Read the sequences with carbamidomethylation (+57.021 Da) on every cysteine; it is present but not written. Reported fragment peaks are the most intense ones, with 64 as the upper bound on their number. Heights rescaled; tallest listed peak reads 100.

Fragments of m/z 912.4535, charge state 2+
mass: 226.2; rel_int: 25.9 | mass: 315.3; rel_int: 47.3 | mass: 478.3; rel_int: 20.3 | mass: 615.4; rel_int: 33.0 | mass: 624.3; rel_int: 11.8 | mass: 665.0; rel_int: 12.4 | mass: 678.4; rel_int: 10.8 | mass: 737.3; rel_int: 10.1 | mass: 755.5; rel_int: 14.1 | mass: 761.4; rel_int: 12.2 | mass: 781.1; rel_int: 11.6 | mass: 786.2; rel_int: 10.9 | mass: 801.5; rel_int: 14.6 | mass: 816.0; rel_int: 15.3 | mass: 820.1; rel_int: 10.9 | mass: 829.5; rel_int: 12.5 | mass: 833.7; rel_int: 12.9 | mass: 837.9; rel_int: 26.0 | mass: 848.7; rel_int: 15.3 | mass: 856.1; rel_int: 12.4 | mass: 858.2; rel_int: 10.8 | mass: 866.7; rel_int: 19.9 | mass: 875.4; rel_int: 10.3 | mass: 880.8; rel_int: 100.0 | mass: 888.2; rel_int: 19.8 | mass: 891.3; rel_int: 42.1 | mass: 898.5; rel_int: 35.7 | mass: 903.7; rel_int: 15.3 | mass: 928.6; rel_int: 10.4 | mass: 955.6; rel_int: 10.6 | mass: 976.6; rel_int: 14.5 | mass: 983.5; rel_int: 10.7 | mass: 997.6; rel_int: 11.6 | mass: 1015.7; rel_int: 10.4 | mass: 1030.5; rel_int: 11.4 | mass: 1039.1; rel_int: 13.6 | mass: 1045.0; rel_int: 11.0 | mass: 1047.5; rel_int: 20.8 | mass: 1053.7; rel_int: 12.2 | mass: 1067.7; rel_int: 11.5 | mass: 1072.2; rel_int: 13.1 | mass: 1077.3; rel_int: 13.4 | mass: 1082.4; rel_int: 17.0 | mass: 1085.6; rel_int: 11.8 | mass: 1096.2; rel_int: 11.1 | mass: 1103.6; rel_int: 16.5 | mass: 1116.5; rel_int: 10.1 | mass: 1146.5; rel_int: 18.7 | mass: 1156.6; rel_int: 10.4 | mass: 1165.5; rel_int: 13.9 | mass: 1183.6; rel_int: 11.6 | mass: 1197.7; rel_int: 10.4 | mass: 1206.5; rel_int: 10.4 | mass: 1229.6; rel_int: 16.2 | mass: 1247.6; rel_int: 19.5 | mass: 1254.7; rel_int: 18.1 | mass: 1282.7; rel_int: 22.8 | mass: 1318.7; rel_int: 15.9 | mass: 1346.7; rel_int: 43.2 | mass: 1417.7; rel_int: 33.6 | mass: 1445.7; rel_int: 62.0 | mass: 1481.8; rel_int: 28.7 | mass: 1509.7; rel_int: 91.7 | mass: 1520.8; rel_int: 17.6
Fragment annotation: y(3) +PKA = 315.3; y(4) +Y = 478.3; y(6) +TV = 678.4; y(11) = 1197.7; y(14) +PPE = 1520.8; b(8) = 976.6; b(9) +A = 1047.5; b(10) +V = 1146.5; b(11) +T = 1247.6; b(11) 2+ = 624.3; b(12) +V = 1346.7; b(13) +Y = 1509.7; b(13) 2+ = 755.5; b(9)-NH3 = 1030.5; b(11)-H2O = 1229.6; b(11)-H2O 2+ = 615.4; a(13) = 1481.8; parent-H2O 2+ = 903.7
Match: M(ox)RPPEGYEAVTVYPKA
Posterior probability: 0.99
Other possibilities: n/a
Calculated monoisotopic mass: 1822.8924 Da; Intensity explained: 35%; Bonds covered: 8 of 15; Protein match: PDZ and LIM domain protein 3 (PDLIM3, A0A6J0UD35); Location: 348-363; Neutral mass: 1822.892 Da; Order not fixed by the main ion series: M1-R2, P3-E5, G6-E8, P14-A16

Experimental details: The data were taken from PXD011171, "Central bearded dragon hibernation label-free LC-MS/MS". The material is from Pogona vitticeps. Protein cleavage by trypsin. Which instrument? Orbitrap Fusion Lumos. MS2 resolution: low (0.5 m/z tolerance).